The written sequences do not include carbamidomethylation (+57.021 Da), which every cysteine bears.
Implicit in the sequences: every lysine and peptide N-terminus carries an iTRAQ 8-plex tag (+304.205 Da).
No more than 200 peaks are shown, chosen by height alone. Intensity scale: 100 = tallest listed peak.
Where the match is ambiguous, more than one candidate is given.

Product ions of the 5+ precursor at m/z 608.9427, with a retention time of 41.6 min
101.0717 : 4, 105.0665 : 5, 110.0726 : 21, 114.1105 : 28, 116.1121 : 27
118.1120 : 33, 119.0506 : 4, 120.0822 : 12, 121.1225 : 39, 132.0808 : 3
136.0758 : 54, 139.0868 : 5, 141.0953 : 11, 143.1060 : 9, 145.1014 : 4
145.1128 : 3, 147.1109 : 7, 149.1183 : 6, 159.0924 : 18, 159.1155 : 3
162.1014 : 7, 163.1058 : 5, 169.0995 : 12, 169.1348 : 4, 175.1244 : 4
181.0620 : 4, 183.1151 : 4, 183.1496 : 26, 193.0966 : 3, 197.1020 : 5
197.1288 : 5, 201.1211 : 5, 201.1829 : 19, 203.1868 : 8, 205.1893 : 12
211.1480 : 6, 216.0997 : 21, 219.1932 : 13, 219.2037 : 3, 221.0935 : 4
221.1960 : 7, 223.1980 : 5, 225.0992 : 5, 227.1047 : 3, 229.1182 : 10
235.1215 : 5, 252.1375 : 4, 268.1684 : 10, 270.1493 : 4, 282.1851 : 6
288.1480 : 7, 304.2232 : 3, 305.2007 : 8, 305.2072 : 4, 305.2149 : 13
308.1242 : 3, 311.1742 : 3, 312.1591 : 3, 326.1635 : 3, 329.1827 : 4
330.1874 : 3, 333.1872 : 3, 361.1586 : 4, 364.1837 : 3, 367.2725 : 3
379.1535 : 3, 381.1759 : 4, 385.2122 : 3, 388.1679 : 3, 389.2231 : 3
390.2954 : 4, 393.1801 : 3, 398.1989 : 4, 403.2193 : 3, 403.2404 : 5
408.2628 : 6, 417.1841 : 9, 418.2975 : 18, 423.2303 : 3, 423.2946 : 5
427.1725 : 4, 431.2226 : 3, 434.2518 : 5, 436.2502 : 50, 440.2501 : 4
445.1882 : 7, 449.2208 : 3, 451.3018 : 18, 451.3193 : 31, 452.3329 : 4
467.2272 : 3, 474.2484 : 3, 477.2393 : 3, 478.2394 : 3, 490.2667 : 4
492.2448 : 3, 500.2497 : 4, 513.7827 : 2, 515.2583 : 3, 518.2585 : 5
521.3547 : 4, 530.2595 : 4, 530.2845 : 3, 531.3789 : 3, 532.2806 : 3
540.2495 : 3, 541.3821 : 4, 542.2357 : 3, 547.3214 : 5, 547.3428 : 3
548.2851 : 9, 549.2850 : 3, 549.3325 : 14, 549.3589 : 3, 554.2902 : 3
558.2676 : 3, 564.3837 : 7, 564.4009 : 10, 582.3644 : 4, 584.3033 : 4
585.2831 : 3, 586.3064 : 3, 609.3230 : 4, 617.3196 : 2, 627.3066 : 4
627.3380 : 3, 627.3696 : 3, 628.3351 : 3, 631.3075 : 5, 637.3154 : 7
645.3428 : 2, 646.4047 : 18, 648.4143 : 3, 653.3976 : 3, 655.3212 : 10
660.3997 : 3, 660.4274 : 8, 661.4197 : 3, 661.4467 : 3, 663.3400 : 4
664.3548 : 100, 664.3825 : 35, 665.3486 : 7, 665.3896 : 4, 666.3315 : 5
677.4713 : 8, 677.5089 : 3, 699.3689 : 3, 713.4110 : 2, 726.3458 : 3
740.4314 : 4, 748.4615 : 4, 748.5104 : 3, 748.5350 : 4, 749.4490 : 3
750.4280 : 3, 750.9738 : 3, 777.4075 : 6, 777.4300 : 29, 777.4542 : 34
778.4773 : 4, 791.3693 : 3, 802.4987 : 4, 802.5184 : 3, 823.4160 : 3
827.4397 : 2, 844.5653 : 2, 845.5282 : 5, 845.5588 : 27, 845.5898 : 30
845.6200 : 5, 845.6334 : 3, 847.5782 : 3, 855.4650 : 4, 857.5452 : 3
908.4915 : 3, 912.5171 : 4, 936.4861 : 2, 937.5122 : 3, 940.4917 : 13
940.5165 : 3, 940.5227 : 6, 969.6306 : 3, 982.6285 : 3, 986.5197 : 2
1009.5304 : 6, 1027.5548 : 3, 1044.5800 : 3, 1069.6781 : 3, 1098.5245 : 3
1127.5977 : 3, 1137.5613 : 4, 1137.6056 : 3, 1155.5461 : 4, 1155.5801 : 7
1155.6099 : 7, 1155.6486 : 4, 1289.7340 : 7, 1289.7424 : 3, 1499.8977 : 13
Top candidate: MLDLYSQISSVPIGYSHPALLK
Conf.: near certain
Formula: C126[13C]14H226N32[15N]2O38S; Matched intensity: 41%; Source protein: 4-aminobutyrate aminotransferase, mitochondrial (ABAT, A0ABI7WPM3); Taxon: Felis catus; Measured neutral mass: 3039.677 Da; Order not shown by the fragments: I8-V11, P12-I13, G14-Y15, A19-L20
What each peak is: y1 (451.3193) | y2 (564.4009) | y4 (748.5350) | y5 (845.5898) | y5 2+ (423.2946) | y6 (982.6285) | y7 (1069.6781) | y9 (1289.7340) | y11 (1499.8977) | b1 (436.2502) | b2 (549.3325) | b3 (664.3548) | b4 (777.4542) | b5 (940.5227) | b6 (1027.5548) | b7 (1155.6099) | b6-H2O (1009.5304) | b7-H2O (1137.6056) | a1 (408.2628) | a2 (521.3547) | a5 (912.5171) | int. PIG (268.1684) | int. PAL (282.1851) | int. GYS (308.1242) | int. SQI-H2O (311.1742) | int. SQI (329.1827) | int. GYSH (445.1882) | int. LYSQ (492.2448) | int. PIGYSH (655.3212) | imm Q (101.0717) | imm H (110.0726) | imm Y (136.0758) | cleaved tag (305.2149) | reporter ion (114.1105) | reporter ion (116.1121) | reporter ion (118.1120) | reporter ion (121.1225)

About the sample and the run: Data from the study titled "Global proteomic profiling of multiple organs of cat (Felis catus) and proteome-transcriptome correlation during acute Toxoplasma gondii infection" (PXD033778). The sample is from Felis catus. Cats were orally infected with Toxoplasma gondii PRU cysts or given PBS, and six organs were harvested on day 7 post-infection. iTRAQ 8-plex proteomics compared infected and control cats in each organ. Recorded for this sample: time: 7 days post-infection. The proteins were cleaved with trypsin. Spectra were acquired on TripleTOF 5600.